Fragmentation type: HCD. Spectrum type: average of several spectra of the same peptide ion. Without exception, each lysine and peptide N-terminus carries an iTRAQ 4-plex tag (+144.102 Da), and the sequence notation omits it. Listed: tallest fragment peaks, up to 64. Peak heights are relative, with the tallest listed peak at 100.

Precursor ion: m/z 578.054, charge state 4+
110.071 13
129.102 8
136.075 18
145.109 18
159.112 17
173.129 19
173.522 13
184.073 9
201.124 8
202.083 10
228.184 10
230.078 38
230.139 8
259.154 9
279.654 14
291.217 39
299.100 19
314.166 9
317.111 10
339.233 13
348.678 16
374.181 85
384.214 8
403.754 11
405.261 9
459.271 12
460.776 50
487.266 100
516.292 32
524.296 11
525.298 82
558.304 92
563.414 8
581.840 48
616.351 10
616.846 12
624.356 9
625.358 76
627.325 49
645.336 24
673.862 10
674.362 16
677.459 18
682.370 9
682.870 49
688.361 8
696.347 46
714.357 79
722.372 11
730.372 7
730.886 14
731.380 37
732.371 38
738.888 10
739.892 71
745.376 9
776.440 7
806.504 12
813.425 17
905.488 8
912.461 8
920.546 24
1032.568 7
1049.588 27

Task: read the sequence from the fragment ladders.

The precursor ion at m/z 578.054 carries charge 4+, so its neutral mass is 2308.187 Da.

Here is the y series, read from the C-terminus and starting from water plus a proton (19.018):
y1 291.217: +272.199 = K(+144.10)
y2 563.414: +272.197 = K(+144.10)
y3 677.459: +114.045 = N
y4 806.504: +129.045 = E
y5 920.546: +114.042 = N
y6 1049.588: +129.042 = E
Spacing between the final y ion and MH+: 1259.61 = a stretch of undetermined residues

Reading the b ions from the N-terminus, with a proton (1.007) as the start:
b1 259.154: +258.147 = N with the terminal +144.10
b2 374.181: +115.027 = D
b3 487.266: +113.085 = L/I
b4 558.304: +71.038 = A
b5 645.336: +87.032 = S
b6 732.371: +87.035 = S

Given the precursor mass, the b ion at 732.371 and the y ion at 1049.588 break bonds that are 528.24 apart: a stretch of undetermined residues

Combined: NDLASS[gap 528.24]ENENKK. These steps give only the mass of each gap. Any L could be I.

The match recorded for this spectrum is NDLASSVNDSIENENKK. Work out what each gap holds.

The gap of 528.24 is VNDSI, calculated 528.254.
The whole peptide comes to 2308.187 Da, against 2308.187 measured.

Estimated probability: 0.99
Interpreted peaks:
291.217 y1
563.414 y2
677.459 y3
339.233 y3(2+)
806.504 y4
403.754 y4(2+)
920.546 y5
460.776 y5(2+)
1049.588 y6
525.298 y6(2+)
581.840 y7(2+)
625.358 y8(2+)
682.870 y9(2+)
739.892 y10(2+)
259.154 b1
374.181 b2
487.266 b3
558.304 b4
645.336 b5
732.371 b6
1032.568 y6-17
516.292 y6-18(2+)
616.351 y8-18(2+)
616.846 y8-17(2+)
673.862 y9-18(2+)
674.362 y9-17(2+)
730.886 y10-18(2+)
731.380 y10-17(2+)
627.325 b5-18
714.357 b6-18
813.425 b7-18
459.271 a3
173.129 internal-SI-28
201.124 internal-SI
202.083 internal-ND-28
230.078 internal-ND
299.100 internal-NDS-18
317.111 internal-NDS
145.109 intact tag